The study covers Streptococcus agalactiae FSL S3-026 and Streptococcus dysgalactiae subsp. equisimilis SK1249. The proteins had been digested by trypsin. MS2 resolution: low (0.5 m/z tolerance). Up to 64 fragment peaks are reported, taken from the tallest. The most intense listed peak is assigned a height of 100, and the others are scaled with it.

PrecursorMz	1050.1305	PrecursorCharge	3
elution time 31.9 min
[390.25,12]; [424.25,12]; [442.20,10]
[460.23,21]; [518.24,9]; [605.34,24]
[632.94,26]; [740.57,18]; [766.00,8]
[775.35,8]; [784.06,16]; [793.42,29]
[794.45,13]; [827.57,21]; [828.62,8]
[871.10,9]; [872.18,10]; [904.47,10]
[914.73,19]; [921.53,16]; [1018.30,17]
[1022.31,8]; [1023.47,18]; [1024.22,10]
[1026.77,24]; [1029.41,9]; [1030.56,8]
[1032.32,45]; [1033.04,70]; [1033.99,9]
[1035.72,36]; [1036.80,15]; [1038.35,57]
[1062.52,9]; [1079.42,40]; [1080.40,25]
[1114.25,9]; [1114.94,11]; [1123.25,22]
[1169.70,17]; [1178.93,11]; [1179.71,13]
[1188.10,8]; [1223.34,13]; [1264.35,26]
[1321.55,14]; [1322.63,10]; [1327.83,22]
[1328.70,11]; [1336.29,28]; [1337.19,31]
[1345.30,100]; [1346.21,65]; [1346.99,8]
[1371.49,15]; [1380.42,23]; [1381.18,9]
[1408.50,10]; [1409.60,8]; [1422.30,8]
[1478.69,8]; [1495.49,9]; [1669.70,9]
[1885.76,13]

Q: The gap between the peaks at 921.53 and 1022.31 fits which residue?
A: The difference is 100.78, which corresponds to threonine (T), residue mass 101.05.

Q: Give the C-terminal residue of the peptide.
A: Arginine [R].

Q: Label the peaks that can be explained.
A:
mz,ion
390.25,y3
442.20,b5-H2O
460.23,b5
518.24,y5
605.34,y6
632.94,y13++
740.57,y15++
784.06,y16++
793.42,y8
794.45,y8 M+1
827.57,y17++
871.10,y18++
904.47,b9
914.73,y19++
921.53,y9
1022.31,y10
1035.72,b21++
1062.52,y11-NH3
1079.42,y11 or y22++
1123.25,y23++
1169.70,b24-H2O++
1321.55,b13
1322.63,b13 M+1
1345.30,y27++
1408.50,b14
1409.60,b14 M+1
1478.69,b31-H2O++ or b15-NH3
1495.49,b15
1669.70,b17

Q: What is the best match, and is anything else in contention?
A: TTGSLPAM[Oxidation]ESSDQSSSSSQGQGTQSTSGATNR
Confidence: 98%
Also possible: none close

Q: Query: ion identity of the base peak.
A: What appears at m/z 1345.30 is y27++, namely the last 27 residues (PAMESSDQSSSSSQGQGTQSTSGATNR), charge 2+.